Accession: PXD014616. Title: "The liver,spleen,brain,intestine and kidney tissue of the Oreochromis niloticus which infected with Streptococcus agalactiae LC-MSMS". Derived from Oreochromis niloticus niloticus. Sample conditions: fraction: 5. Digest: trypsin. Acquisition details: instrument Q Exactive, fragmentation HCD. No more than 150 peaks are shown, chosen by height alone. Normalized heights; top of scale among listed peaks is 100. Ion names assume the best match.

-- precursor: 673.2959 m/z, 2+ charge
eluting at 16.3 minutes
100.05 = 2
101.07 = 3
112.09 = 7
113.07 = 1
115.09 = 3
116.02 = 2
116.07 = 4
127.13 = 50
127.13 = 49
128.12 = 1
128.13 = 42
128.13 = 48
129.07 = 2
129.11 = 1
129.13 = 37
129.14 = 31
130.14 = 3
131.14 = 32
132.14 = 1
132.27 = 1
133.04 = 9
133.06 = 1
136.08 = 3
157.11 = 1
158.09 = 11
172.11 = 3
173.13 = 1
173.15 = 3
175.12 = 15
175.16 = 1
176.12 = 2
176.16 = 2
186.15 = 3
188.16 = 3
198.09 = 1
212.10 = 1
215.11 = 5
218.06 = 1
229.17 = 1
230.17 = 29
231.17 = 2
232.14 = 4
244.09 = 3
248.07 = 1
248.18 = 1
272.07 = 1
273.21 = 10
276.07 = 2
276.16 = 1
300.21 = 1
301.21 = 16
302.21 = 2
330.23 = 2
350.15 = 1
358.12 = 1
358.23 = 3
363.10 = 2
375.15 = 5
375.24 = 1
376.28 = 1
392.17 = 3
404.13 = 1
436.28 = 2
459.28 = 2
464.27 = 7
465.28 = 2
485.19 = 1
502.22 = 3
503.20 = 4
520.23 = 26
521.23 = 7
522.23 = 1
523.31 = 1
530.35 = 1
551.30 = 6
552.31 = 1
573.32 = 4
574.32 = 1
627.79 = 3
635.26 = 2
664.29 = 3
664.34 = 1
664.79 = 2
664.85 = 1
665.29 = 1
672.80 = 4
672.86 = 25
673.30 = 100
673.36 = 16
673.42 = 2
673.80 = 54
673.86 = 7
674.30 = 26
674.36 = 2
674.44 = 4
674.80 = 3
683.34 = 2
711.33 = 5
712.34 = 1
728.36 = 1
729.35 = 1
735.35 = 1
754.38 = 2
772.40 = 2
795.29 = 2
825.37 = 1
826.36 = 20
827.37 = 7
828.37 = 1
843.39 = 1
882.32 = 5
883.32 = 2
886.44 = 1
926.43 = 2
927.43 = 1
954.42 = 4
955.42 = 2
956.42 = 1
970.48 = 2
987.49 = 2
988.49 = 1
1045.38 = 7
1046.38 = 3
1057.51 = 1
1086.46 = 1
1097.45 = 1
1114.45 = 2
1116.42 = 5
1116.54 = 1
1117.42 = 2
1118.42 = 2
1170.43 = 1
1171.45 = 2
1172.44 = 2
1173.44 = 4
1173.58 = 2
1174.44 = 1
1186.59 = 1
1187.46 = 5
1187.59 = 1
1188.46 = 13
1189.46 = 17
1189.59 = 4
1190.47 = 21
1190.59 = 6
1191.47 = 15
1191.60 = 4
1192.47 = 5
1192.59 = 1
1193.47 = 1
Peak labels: 175.12 -> y1 +R; 232.14 -> y2 +G; 392.17 -> y3 +C(+57.02); 520.23 -> y4 +Q; 635.26 -> y5 +D; 795.29 -> y6 +C(+57.02); 882.32 -> y7 +S; 1045.38 -> y8 +Y; 301.21 -> b1 +(+229.16)-A; 464.27 -> b2 +Y; 551.30 -> b3 +S; 711.33 -> b4 +C(+57.02); 826.36 -> b5 +D; 954.42 -> b6 +Q; 1114.45 -> b7 +C(+57.02); 157.11 -> y1-H2O; 158.09 -> y1-NH3; 215.11 -> y2-NH3; 375.15 -> y3-NH3; 502.22 -> y4-H2O; 503.20 -> y4-NH3; 273.21 -> a1; 436.28 -> a2; 523.31 -> a3; 683.34 -> a4; 926.43 -> a6; 1086.46 -> a7; 664.29 -> prec-H2O^2; 673.30 -> prec^2; 218.06 -> int(C(+57.02)G); 244.09 -> int(DQ); 248.07 -> int(SC(+57.02)); 276.07 -> int(C(+57.02)D); 363.10 -> int(SC(+57.02)D); 404.13 -> int(C(+57.02)DQ); 101.07 -> immonium Q; 112.09 -> immonium R-NH3; 129.11 -> immonium R; 133.04 -> immonium C(cam); 136.08 -> immonium Y; 230.17 -> whole tag; 127.13 -> tag reporter; 127.13 -> tag reporter; 128.12 -> tag reporter; 128.13 -> tag reporter; 128.13 -> tag reporter; 129.13 -> tag reporter; 129.14 -> tag reporter; 130.14 -> tag reporter; 131.14 -> tag reporter; 132.14 -> tag reporter isotope; 176.12 -> y1 isotope; 231.17 -> whole tag isotope; 302.21 -> b1 isotope; 465.28 -> b2 isotope; 521.23 -> y4 isotope; 552.31 -> b3 isotope; 664.79 -> prec-H2O^2 isotope; 665.29 -> prec-H2O^2 2nd isotope; 673.80 -> prec^2 isotope; 674.30 -> prec^2 2nd isotope; 674.80 -> prec^2 3rd isotope; 712.34 -> b4 isotope; 827.37 -> b5 isotope; 828.37 -> b5 2nd isotope; 883.32 -> y7 isotope; 927.43 -> a6 isotope; 955.42 -> b6 isotope; 956.42 -> b6 2nd isotope; 1046.38 -> y8 isotope
Candidate sequences:
1) (+229.16)-AYSC(+57.02)DQC(+57.02)GR, high
Mods: a TMT 6/10/11-plex tag on the N-terminus, carbamidomethylation on C4 and carbamidomethylation on C7; Molecular formula: C50[13C]4H85N16[15N]O19S2; Monoisotopic mass: 1344.5754 Da; Mass error: +1.4 ppm; Cleavages seen: 8 of 8; Neutral mass: 1344.577 Da; Residues whose order the peaks leave open: none